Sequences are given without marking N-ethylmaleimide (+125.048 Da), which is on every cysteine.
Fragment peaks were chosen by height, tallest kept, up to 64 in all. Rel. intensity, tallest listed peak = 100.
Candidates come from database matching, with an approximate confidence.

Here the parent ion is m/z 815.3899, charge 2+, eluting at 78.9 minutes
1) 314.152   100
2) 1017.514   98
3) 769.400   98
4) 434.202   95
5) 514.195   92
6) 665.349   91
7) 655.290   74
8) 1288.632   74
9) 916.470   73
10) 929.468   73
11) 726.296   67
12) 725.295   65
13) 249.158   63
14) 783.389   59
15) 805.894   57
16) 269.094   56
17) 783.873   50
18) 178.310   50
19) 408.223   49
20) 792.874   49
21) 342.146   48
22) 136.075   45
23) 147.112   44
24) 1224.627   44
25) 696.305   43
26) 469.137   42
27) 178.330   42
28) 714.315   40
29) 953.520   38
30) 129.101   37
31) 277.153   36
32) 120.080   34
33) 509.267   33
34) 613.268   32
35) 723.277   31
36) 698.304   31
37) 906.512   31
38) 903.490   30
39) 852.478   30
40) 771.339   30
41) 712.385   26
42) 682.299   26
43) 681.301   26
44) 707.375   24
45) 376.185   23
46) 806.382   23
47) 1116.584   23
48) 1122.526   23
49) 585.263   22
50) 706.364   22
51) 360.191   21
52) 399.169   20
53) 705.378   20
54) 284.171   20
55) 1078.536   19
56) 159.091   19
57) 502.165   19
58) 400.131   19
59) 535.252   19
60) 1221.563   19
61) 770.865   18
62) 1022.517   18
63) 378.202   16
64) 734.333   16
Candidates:
#1 CIGDVTFGPM[+15.9949]LAHK: 0.99
Calculated mass: 1628.7691 Da; Bond coverage: 9 of 13; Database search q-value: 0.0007; Order not fixed by the main ion series: C1-I2, P9-A12
Fragment ions: 120.080 [immonium F]; 129.101 [y1-H2O]; 147.112 [y1]; 284.171 [y2]; 314.152 [a2]; 342.146 [b2]; 399.169 [b3]; 509.267 [y9++]; 514.195 [b4]; 613.268 [b5]; 696.305 [b6-H2O]; 712.385 [y6]; 714.315 [b6]; 769.400 [y7]; 783.389 [precursor-CH4SO++]; 806.382 [precursor-H2O++]; 916.470 [y8]; 953.520 [y9-CH4SO]; 1017.514 [y9]; 1116.584 [y10]; 1224.627 [y12-CH4SO]; 1288.632 [y12]

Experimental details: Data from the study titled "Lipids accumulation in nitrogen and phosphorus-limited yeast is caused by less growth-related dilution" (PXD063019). The study covers Yarrowia lipolytica and Rhodotorula toruloides. Recorded for this sample: strain: IFO0880; material: cells; method: label-free data-dependent acquisition, Orbitrap Fusion Lumos. Digestion of the proteins employed trypsin. Fragmentation method: HCD.